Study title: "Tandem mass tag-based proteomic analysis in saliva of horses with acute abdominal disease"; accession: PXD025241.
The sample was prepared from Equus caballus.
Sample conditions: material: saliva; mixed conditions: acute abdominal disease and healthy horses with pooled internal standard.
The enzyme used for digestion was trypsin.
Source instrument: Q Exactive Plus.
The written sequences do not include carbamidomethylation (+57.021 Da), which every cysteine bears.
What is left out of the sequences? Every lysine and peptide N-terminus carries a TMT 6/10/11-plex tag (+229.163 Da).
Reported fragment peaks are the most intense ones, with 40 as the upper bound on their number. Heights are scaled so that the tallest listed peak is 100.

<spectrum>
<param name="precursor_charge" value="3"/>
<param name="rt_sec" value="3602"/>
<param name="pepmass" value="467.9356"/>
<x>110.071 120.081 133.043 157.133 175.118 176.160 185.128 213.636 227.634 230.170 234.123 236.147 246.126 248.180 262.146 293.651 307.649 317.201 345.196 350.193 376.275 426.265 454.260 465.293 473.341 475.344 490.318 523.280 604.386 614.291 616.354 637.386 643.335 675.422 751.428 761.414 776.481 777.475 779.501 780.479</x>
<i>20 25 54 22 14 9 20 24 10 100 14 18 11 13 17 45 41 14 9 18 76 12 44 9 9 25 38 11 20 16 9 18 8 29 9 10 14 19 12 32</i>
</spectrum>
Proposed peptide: SHCIAEVK
How sure: 0.99
Modifications: only the fixed ones; Molecular formula: C55[13C]8H106N14[15N]2O17S; Calculated monoisotopic mass: 1400.7852 Da; Error: -0.1 ppm; Matched intensity: 50%; Bond coverage: 7 of 7; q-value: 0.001; Source protein: Albumin (ALB, P35747)
Annotation: H immonium 110.071 | C(cam) immonium 133.043 | b2(2+) 227.634 | intact tag 230.170 | b3(2+) 307.649 | b1 317.201 | y1 376.275 | a2 426.265 | b2 454.260 | y2 475.344 | y3 604.386 | b3 614.291 | y4 675.422